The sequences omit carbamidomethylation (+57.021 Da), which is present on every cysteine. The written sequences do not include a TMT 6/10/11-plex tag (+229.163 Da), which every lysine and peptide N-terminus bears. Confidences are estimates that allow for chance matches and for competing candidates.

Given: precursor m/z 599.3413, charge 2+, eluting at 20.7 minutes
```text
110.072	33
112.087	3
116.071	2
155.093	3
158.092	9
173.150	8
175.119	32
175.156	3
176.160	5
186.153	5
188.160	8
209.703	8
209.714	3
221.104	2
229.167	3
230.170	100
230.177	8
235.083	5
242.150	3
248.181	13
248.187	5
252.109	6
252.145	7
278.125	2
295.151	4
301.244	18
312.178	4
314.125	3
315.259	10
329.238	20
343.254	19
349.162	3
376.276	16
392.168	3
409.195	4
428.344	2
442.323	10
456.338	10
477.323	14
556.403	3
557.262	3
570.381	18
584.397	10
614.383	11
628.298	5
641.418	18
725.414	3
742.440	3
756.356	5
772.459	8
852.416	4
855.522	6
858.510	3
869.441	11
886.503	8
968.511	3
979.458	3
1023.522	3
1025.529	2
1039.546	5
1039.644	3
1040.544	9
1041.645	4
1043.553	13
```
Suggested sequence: VIQAMNHR - 0.99
Chemical formula: C48[13C]4H89N16[15N]O13S
Backbone bonds with an ion: 7 of 7
Taxon: Homo sapiens
Order not fixed by the main ion series: none
Annotated peaks:
  110.072 immonium H
  112.087 immonium R-NH3
  158.092 y(1)-NH3
  175.119 y(1)
  230.170 whole tag
  295.151 y(2)-NH3
  301.244 a(1)
  312.178 y(2)
  329.238 b(1)
  409.195 y(3)-NH3
  442.323 b(2)
  557.262 y(4)
  570.381 b(3)
  628.298 y(5)
  641.418 b(4)
  756.356 y(6)
  772.459 b(5)
  852.416 y(7)-NH3
  858.510 a(6)
  869.441 y(7)
  886.503 b(6)

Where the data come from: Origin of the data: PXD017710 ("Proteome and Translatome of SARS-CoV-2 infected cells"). Derived from Homo sapiens. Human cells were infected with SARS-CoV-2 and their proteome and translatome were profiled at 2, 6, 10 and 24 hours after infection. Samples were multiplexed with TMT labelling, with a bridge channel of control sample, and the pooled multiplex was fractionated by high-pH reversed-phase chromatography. Experimental condition: run type: fraction series; material: cells; fraction: 6. The digestion used trypsin. Spectra were acquired by HCD fragmentation; the instrument was Q Exactive HF.